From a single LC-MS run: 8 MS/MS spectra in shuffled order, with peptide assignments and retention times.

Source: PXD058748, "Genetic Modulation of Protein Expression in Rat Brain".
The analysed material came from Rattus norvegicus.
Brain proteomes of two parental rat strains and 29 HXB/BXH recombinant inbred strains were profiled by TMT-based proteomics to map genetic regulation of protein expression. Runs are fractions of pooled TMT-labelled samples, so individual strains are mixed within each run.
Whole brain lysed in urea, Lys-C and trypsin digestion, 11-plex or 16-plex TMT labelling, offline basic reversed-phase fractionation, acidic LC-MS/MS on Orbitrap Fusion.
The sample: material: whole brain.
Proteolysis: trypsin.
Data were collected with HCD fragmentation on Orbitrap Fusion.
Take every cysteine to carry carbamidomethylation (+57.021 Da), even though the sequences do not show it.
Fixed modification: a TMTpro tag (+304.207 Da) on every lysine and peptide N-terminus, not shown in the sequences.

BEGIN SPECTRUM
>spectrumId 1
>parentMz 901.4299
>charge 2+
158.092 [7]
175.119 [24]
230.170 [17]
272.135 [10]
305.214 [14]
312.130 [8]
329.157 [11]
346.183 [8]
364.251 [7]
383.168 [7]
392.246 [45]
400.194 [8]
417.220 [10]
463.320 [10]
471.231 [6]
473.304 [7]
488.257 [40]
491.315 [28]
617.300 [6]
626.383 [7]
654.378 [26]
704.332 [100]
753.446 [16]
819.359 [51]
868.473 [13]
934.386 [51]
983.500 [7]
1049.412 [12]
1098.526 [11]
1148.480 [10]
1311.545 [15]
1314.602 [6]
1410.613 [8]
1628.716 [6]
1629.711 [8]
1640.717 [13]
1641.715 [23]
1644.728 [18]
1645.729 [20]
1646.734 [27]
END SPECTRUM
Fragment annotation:
158.09  y1-NH3
175.12  y1
272.14  y2-NH3
305.21  tag ion
329.16  y3-NH3
346.18  y3
364.25  a1
392.25  b1
400.19  y4-NH3
417.22  y4
463.32  a2
471.23  y5-NH3
473.30  b2-H2O
488.26  y5
491.32  b2
617.30  y6
626.38  a3
654.38  b3
704.33  y7
753.45  b4
819.36  y8
868.47  b5
934.39  y9
983.50  b6
1049.41  y10
1098.53  b7
1148.48  y11
1311.55  y12
1314.60  b9
1410.61  y13
Rank 1: SVYVDDDSEAAGNR (0.99)
Recorded at 25.1 min

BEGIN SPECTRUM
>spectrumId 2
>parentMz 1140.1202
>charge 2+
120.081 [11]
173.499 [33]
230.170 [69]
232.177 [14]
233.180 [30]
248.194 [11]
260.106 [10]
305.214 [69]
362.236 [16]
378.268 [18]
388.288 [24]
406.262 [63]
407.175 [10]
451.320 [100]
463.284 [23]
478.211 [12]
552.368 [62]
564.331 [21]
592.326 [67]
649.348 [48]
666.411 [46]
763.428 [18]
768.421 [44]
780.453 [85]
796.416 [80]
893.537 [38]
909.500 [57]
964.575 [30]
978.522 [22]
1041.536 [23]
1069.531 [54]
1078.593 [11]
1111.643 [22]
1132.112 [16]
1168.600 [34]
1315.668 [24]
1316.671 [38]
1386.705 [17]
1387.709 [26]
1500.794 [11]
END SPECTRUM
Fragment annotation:
120.08  imm(F)
260.11  internal CV
305.21  tag ion
378.27  a1
406.26  b1
407.18  internal CVF
451.32  y1
463.28  b2
478.21  internal GFLC
552.37  y2
564.33  a3
592.33  b3
649.35  b4
666.41  y3
763.43  y4-NH3
768.42  a5
780.45  y4
796.42  b5
893.54  y5
909.50  b6
964.58  y6
1041.54  a7
1069.53  b7
1111.64  y7
1168.60  b8
1315.67  b9
1316.67  b9 iso1
1386.71  b10
1387.71  b10 iso1
Rank 1: TGEGFLCVFAINNTK (0.99)
Recorded at 93.5 min

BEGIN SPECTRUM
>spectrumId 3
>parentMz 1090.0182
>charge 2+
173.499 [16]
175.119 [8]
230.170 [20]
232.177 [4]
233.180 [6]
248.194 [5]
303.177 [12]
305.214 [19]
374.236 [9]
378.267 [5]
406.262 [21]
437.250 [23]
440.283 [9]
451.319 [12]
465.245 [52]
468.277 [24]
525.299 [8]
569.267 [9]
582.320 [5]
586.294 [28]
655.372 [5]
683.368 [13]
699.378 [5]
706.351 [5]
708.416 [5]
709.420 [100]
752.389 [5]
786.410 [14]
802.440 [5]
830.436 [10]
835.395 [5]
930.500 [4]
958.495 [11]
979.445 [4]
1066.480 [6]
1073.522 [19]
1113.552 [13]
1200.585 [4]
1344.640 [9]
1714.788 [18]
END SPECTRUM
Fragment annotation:
175.12  y1
303.18  y3
305.21  tag ion
437.25  a1
465.25  b1
569.27  y6-NH3
586.29  y6
699.38  y7
706.35  b4
786.41  y8
835.40  b5
979.45  b7
1066.48  b8
1113.55  y11
1200.59  y12
1344.64  y14
1714.79  y18
Rank 1: CPGSEGSSPTESIPGEGAR (0.99)
Recorded at 28.2 min

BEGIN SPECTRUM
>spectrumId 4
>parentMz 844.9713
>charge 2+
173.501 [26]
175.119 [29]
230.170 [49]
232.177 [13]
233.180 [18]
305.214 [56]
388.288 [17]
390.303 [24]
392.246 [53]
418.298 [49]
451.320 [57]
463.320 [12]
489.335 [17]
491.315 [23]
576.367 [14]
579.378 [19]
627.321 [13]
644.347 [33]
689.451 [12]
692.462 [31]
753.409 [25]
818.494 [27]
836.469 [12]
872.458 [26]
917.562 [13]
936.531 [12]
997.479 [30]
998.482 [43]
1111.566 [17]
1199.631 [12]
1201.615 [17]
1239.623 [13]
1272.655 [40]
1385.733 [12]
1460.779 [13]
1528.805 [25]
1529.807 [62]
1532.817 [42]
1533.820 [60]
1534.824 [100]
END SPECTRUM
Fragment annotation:
305.21  tag ion
392.25  b1
451.32  y1
463.32  a2
491.32  b2
579.38  y2
692.46  y3
753.41  b4
936.53  y5
997.48  b6
Rank 1: SVFDEDLQK (0.99)
Probable co-eluting peptide: IASLEVENQNLR (2+), giving y1 175.12, b2 489.34, b3 576.37, y5 644.35, b4 689.45, b5 818.49, y7 872.46, b6 917.56, y10 1201.62, y11 1272.66
Recorded at 59.9 min

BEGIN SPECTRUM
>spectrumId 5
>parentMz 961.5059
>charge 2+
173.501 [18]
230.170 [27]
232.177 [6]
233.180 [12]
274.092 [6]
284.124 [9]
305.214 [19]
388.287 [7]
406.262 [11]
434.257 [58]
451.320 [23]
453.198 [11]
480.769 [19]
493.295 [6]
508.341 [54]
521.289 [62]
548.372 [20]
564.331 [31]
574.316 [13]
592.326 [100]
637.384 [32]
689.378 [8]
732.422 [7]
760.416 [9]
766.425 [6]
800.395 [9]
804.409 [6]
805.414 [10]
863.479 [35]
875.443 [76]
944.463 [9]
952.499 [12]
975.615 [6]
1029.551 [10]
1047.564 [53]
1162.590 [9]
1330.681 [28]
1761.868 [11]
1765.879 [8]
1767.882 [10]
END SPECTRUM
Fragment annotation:
284.12  internal PAD
305.21  tag ion
406.26  a1
434.26  b1
451.32  y1
453.20  internal PPEE
480.77  y6²⁺
493.30  a2
508.34  y2
521.29  b2
564.33  a3
574.32  b3-H2O
592.33  b3
637.38  y3
689.38  b4
732.42  a5
760.42  b5
766.43  y4
863.48  y5
875.44  b6
944.46  b7-H2O
952.50  parent-H2O²⁺
1029.55  y7-H2O
1047.56  y7
1162.59  y8
1330.68  y10
Rank 1: ESAPADSPPEEGK (0.99)
Recorded at 23.1 min

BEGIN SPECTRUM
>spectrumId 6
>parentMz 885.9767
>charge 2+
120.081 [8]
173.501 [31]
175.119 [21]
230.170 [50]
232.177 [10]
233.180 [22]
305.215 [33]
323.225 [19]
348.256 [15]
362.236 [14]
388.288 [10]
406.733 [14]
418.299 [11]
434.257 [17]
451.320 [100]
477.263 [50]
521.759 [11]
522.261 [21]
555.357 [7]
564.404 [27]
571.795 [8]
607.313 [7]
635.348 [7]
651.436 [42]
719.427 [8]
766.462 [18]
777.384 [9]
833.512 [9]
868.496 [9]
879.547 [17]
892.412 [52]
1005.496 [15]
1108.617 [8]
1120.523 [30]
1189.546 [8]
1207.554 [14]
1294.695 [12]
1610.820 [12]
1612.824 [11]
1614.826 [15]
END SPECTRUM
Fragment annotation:
305.22  tag ion
362.24  b1
451.32  y1
477.26  b2
564.40  y2
635.35  a3
651.44  y3
766.46  y4
777.38  b4
879.55  y5
892.41  b5
1005.50  b6
1108.62  y7
1120.52  b7
1189.55  b8-H2O
1207.55  b8
1294.70  y8
Rank 1: GDWNDIDSIK (0.99)
Recorded at 67.7 min

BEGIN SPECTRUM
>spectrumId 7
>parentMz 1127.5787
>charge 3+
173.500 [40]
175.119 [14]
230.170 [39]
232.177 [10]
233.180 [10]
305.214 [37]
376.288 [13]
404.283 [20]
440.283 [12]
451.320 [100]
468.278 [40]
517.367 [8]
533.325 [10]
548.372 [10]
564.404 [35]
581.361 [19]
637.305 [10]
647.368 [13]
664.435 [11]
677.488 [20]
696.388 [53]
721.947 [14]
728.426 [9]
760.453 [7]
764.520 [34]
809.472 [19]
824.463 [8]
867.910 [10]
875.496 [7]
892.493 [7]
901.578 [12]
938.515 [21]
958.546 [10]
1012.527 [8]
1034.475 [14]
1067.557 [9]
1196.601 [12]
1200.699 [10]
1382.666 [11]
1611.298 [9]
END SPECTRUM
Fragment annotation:
305.21  tag ion
440.28  a1
451.32  y1
468.28  b1
564.40  y2
581.36  b2
677.49  y3
696.39  b3
764.52  y4
809.47  b4
867.91  b12²⁺
892.49  y13²⁺
901.58  y5
938.52  b5
1034.48  b15²⁺
1067.56  b6
1196.60  b7
1200.70  y8
1382.67  b9
Rank 1: YLDLEEEADNTHAFDLGQNHSIIK (0.99)
Recorded at 89.1 min

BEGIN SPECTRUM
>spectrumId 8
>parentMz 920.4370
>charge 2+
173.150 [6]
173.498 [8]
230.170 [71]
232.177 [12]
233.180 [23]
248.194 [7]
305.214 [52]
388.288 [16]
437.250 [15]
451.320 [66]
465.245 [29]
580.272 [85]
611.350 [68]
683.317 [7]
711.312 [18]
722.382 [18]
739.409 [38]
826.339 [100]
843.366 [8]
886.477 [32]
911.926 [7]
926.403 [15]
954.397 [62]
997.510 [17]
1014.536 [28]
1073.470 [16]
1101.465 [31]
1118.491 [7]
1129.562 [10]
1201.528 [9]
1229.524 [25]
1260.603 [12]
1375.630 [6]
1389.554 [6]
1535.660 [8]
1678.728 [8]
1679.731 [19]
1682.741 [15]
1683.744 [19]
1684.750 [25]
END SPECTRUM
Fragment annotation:
305.21  tag ion
437.25  a1
451.32  y1
465.25  b1
580.27  b2
611.35  y2
683.32  a3
711.31  b3
722.38  y3-NH3
739.41  y3
826.34  b4
886.48  y4
911.93  parent-NH3²⁺
926.40  a5
954.40  b5
997.51  y5-NH3
1014.54  y5
1073.47  a6
1101.47  b6
1129.56  y6
1201.53  a7
1229.52  b7
1260.60  y7
1375.63  y8
1389.55  b8
Rank 1: CDMDQFQCK (0.99)
Recorded at 40.6 min